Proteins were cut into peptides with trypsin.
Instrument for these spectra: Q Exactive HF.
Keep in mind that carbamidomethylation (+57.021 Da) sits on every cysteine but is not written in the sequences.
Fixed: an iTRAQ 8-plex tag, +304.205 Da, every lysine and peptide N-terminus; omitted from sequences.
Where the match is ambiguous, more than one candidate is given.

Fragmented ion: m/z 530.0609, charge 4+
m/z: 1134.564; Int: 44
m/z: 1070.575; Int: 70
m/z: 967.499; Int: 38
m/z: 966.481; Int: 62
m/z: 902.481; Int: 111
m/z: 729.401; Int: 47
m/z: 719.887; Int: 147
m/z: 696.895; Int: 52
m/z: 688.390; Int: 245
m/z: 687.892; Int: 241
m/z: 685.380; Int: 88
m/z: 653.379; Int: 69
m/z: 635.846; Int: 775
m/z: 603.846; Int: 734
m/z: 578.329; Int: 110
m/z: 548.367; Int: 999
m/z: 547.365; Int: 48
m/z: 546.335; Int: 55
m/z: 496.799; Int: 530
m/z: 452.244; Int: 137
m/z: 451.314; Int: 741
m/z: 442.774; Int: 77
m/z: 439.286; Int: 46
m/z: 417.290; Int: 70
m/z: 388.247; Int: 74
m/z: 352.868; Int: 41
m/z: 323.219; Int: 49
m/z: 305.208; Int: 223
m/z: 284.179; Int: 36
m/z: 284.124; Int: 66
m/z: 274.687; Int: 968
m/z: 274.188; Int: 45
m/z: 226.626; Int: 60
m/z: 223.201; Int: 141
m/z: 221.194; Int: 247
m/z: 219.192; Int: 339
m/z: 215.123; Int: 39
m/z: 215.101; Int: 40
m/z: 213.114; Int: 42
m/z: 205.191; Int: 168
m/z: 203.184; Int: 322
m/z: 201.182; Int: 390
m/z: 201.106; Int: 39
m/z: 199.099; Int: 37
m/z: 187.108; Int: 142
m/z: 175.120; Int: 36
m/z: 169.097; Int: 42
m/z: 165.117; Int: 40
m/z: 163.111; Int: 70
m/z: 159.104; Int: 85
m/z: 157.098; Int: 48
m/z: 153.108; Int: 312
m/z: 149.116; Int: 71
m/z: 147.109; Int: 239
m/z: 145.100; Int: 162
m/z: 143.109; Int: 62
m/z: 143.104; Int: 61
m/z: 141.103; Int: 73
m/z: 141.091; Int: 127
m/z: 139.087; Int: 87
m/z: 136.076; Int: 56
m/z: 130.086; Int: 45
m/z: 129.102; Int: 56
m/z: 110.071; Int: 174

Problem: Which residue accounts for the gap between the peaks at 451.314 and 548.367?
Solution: The gap equals 97.053 and corresponds to proline (P), which has a residue mass of 97.053.

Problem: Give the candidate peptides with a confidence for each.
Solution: M(+15.99)KGDVDVSLPK
Estimated probability: 99%
Also possible: none close

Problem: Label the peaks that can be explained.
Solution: 451.314 = y1; 548.367 = y2; 274.687 = y2^2+; 452.244 = b1; 442.774 = b2^2+; 578.329 = b5^2+; 635.846 = b6^2+; 685.380 = b7^2+; 719.887 = b8-18^2+; 305.208 = whole tag

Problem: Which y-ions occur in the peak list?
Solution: y1 and y2.

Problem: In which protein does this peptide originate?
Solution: AHNAK nucleoprotein (AHNAK, A0A452EQJ4), residues 1505 to 1515 (other genes whose proteins hold it: 1).

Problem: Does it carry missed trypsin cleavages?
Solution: 1, after K2.